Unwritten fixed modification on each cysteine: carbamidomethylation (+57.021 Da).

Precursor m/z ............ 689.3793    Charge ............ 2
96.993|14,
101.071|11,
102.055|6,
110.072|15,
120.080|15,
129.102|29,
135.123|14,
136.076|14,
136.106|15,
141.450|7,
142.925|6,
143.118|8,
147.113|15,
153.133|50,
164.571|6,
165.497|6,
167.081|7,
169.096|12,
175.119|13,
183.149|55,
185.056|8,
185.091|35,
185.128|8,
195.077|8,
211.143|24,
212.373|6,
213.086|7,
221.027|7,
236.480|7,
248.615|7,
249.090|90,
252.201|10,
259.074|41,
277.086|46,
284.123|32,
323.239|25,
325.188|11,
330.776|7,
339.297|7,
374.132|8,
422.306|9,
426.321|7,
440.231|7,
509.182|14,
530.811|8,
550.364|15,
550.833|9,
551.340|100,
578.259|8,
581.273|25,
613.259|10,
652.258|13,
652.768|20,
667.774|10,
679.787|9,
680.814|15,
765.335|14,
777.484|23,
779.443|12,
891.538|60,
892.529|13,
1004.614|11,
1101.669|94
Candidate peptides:
#1 M[Oxidation]EPLNNLQVAVK[Label:13C(6)], probability 99%
PTMs: oxidation on M1 and a heavy SILAC label on K12
Share of listed intensity explained: 60%
Bonds covered: 9 of 11
Observed mass: 1376.744 Da
Order taken from the database: M1-E2, N6-L7
Assigned peaks:
96.993|14 ?,
101.071|11 immonium Q,
102.055|6 immonium E,
110.072|15 ?,
120.080|15 ?,
129.102|29 ?,
135.123|14 y1-H2O,
136.076|14 ?,
136.106|15 y1-NH3,
141.450|7 ?,
142.925|6 ?,
143.118|8 ?,
147.113|15 ?,
153.133|50 y1,
164.571|6 ?,
165.497|6 ?,
167.081|7 ?,
169.096|12 ?,
175.119|13 ?,
183.149|55 int. PL-CO,
185.056|8 ?,
185.091|35 ?,
185.128|8 ?,
195.077|8 ?,
211.143|24 int. PL,
212.373|6 ?,
213.086|7 b2-CH4SO,
221.027|7 ?,
236.480|7 ?,
248.615|7 ?,
249.090|90 a2,
252.201|10 y2,
259.074|41 b2-H2O,
277.086|46 b2,
284.123|32 ?,
323.239|25 y3,
325.188|11 int. PLN,
330.776|7 ?,
339.297|7 ?,
374.132|8 b3,
422.306|9 y4,
426.321|7 ?,
440.231|7 ?,
509.182|14 ?,
530.811|8 ?,
550.364|15 y5,
550.833|9 ?,
551.340|100 y10^2+,
578.259|8 ?,
581.273|25 ?,
613.259|10 ?,
652.258|13 ?,
652.768|20 ?,
667.774|10 ?,
679.787|9 ?,
680.814|15 ?,
765.335|14 ?,
777.484|23 y7,
779.443|12 ?,
891.538|60 y8,
892.529|13 ?,
1004.614|11 y9,
1101.669|94 y10

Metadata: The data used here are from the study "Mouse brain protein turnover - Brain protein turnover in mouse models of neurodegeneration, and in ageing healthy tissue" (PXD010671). The sample originates from Mus musculus. Conditions of this sample: medium: heavy lysine (13C6-lysine) diet. The enzyme used for digestion was trypsin. Precursors were fragmented using HCD; instrument: Q Exactive.